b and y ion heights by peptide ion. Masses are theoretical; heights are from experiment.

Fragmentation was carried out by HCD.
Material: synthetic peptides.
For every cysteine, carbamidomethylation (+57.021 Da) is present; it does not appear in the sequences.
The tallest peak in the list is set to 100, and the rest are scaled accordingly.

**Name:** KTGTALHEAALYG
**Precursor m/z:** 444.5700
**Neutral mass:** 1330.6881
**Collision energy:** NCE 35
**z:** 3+
230.150 : 3 = b2
239.103 : 29 = y2
355.203 : 23 = b7++
388.219 : 1 = b4
419.725 : 58 = b8++
455.243 : 100 = b9++
459.256 : 1 = b5
472.745 : 1 = y9++
490.762 : 68 = b10++
523.269 : 1 = y10++
547.304 : 5 = b11++
572.340 : 6 = b6
623.304 : 1 = y6
709.399 : 4 = b7
838.442 : 1 = b8
909.479 : 1 = b9
980.516 : 6 = b10
1093.600 : 1 = b11

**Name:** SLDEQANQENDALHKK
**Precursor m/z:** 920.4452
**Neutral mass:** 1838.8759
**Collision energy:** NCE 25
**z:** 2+
275.208 : 32 = y2
412.267 : 55 = y3
573.251 : 29 = b5
596.388 : 42 = y5
644.289 : 30 = b6
762.874 : 100 = y13++
820.387 : 92 = y14++
825.458 : 34 = y7
847.392 : 34 = b15++
954.500 : 24 = y8
1082.559 : 25 = y9
1196.602 : 63 = y10
1244.503 : 31 = b11
1267.639 : 54 = y11
1428.624 : 21 = b13
1565.683 : 34 = b14

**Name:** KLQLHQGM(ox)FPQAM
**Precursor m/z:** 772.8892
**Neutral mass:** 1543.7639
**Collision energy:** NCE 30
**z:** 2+
150.058 : 20 = y1
242.186 : 23 = b2
446.207 : 100 = y4
476.755 : 28 = b8++
483.329 : 15 = b4
550.289 : 45 = b9++
593.275 : 16 = y5
598.816 : 21 = b10++
620.388 : 37 = b5
662.845 : 55 = b11++
698.364 : 59 = b12++
748.446 : 23 = b6
952.503 : 23 = b8
1099.572 : 69 = b9

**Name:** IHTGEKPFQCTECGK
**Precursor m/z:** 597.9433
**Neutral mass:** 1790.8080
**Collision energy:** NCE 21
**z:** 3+
147.113 : 1 = y1
251.150 : 37 = b2
352.198 : 6 = b3
364.165 : 2 = y3
563.736 : 1 = y9++
627.784 : 2 = y10++
666.357 : 1 = b6
692.305 : 1 = y11++
714.832 : 1 = b12++
720.816 : 15 = y12++
754.286 : 1 = y6
771.340 : 100 = y13++
794.848 : 1 = b13++
823.359 : 1 = b14++
910.478 : 1 = b8
1126.466 : 2 = y9

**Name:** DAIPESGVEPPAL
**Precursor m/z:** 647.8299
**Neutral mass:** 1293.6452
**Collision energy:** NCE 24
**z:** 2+
132.102 : 87 = y1
187.071 : 15 = b2
203.139 : 100 = y2
300.155 : 9 = b3
397.245 : 9 = y4
1092.521 : 60 = b11
1163.558 : 47 = b12

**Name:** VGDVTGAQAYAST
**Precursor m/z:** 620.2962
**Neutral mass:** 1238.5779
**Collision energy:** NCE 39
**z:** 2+
120.066 : 76 = y1
157.097 : 16 = b2
207.098 : 49 = y2
272.124 : 100 = b3
371.193 : 5 = b4
441.198 : 2 = y4
472.240 : 6 = b5
529.262 : 7 = b6
600.299 : 10 = b7
711.331 : 4 = y7
728.357 : 14 = b8
799.394 : 16 = b9

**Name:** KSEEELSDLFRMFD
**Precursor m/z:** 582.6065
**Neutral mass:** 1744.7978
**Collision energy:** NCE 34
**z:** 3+
134.045 : 21 = y1
216.134 : 3 = b2
281.113 : 12 = y2
302.135 : 1 = b5++
345.177 : 4 = b3
358.165 : 1 = y5++
358.677 : 1 = b6++
402.193 : 3 = b7++
412.154 : 2 = y3
414.707 : 4 = y6++
474.219 : 9 = b4
568.255 : 28 = y4
603.262 : 56 = b5
667.833 : 34 = b11++
715.323 : 100 = y5
716.346 : 49 = b6
733.353 : 13 = b12++
803.378 : 6 = b7
806.887 : 3 = b13++
828.407 : 35 = y6
918.405 : 41 = b8
943.434 : 26 = y7
1030.466 : 20 = y8
1031.489 : 11 = b9

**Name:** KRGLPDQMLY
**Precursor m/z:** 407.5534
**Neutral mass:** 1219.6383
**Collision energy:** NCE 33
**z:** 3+
182.081 : 100 = y1
295.165 : 24 = y2
334.198 : 20 = b6++
398.227 : 46 = b7++
455.309 : 15 = b4
463.747 : 10 = b8++
552.362 : 2 = b5
667.389 : 35 = b6
795.447 : 46 = b7
926.488 : 14 = b8